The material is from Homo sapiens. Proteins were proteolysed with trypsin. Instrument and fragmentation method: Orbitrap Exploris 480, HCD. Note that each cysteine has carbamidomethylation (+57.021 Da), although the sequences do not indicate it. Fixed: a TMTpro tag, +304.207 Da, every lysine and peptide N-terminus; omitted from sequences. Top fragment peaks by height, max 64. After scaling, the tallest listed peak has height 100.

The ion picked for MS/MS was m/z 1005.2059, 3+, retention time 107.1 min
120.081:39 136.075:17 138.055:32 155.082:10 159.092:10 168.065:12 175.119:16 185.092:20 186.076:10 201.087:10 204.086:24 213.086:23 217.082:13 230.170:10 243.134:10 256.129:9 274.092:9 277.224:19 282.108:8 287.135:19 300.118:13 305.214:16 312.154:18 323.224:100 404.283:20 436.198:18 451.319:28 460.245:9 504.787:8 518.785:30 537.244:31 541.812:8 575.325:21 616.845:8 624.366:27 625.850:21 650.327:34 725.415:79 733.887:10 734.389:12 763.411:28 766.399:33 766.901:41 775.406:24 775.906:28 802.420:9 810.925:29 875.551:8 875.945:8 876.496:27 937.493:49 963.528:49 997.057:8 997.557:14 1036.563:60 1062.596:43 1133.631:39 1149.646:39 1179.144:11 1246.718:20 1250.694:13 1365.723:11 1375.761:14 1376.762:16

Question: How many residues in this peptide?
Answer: 25 amino acid residues.

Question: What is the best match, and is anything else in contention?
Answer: VGYTPDVLTDTTAELAVSLLLTTCR [0.99]

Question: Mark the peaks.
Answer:
- b4+, 725.415
- b7+, 1036.563
- y8+, 963.528
- b6+, 937.493
- y9+, 1062.596
- y10+, 1133.631
- b8+, 1149.646
- y5+, 650.327
- y4+, 537.244
- y6+, 763.411
- y7+, 876.496
- b3+, 624.366
- PD internal, 213.086
- y11+, 1246.718
- b1+, 404.283
- PD-CO internal, 185.092
- y3+, 436.198
- PDV internal, 312.154
- Imm-Y, 136.075
- y1+, 175.119
- whole tag, 305.214
- y12+ iso1, 1376.762
- y12+, 1375.761
- b9+, 1250.694
- TD internal, 217.082
- b10+, 1365.723
- AE internal, 201.087
- EL internal, 243.134